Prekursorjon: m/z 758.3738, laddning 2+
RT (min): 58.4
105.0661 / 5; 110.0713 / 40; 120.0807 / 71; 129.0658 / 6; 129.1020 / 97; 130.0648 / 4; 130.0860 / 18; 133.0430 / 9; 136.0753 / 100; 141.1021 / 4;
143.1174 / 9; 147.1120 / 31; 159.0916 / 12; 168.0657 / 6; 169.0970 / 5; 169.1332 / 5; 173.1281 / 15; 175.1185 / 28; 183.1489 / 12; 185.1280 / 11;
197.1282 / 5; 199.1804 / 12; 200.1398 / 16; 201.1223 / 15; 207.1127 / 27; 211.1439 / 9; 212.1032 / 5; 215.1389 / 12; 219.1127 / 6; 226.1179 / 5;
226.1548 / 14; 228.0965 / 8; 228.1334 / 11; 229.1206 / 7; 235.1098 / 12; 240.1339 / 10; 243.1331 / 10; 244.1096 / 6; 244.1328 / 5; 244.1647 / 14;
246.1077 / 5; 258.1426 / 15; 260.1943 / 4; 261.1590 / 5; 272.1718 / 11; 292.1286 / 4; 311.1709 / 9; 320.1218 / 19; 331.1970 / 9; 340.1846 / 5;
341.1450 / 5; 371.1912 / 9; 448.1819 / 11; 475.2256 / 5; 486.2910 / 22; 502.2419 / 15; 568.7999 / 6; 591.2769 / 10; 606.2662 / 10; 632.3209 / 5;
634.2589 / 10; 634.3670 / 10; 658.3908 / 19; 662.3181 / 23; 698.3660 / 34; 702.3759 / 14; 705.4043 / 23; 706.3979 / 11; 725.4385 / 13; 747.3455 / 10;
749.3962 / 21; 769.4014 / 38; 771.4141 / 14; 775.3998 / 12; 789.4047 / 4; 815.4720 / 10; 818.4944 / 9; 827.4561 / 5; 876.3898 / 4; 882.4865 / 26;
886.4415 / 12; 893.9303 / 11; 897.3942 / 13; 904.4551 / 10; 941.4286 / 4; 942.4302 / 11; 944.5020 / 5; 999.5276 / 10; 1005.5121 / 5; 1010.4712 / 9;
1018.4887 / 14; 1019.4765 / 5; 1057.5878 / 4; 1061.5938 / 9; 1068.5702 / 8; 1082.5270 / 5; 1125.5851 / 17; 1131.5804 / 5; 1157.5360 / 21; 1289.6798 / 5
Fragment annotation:
147.1120	y1+ +K
502.2419	y4+ +HAM(+15.99)
698.3660	y6+ +PV
769.4014	y7+ +A
882.4865	y8+ +I
1068.5702	y9+ +W
1125.5851	y10+ +G
320.1218	b3+ +GDF
448.1819	b5+ +AG
634.2589	b6+ +W
747.3455	b7+ +I
129.1020	y1-H2O+
130.0860	y1-NH3+
634.3670	y6-CH4SO+
705.4043	y7-CH4SO+
1061.5938	y10-CH4SO+
292.1286	a3+
606.2662	a6+
110.0713	Imm-H
120.0807	Imm-F
159.0916	Imm-W
Call: GDFAGWIAPVHAM(+15.99)K
Confidence: 0.99
Modified residues: oxidation on M13
Calculated monoisotopic mass: 1514.7340 Da
Intensity explained: 37%
Bonds covered: 8 of 13
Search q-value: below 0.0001
From protein: Transferrin (A0A7M7QMN1)
Location: 513-526
Protein's organism: Nasonia vitripennis
Order taken from the database: G1-F3, P9-V10, H11-M13

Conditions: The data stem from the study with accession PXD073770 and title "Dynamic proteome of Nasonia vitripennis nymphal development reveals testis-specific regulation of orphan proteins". The biological source of the sample is Nasonia vitripennis. Digestion protease: trypsin. Data were collected on Q Exactive HF.